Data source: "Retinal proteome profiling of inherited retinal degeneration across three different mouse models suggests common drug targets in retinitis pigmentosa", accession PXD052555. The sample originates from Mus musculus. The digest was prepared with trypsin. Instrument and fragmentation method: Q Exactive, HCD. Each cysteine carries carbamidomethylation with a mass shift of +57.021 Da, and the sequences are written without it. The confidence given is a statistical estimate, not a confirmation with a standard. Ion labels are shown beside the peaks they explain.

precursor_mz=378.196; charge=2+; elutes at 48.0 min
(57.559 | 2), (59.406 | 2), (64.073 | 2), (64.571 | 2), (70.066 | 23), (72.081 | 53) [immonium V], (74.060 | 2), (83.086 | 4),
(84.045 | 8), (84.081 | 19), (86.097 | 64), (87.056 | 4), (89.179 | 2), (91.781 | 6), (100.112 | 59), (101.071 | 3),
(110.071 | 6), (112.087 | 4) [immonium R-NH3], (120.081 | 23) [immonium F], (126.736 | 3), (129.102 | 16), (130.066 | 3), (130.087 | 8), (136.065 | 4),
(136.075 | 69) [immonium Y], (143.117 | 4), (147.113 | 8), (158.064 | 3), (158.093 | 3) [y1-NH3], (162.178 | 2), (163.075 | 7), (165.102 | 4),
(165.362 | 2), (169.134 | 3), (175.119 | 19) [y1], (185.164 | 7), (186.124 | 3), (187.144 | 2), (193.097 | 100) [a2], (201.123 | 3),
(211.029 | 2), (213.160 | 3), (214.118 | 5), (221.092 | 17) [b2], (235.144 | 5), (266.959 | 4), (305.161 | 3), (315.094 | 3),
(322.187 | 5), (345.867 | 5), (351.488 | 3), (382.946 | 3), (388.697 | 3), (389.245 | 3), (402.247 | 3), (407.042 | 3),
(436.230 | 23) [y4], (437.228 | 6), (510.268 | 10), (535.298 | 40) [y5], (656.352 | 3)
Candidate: GYVFGGR
Match probability: 80%
Observed mass: 754.377 Da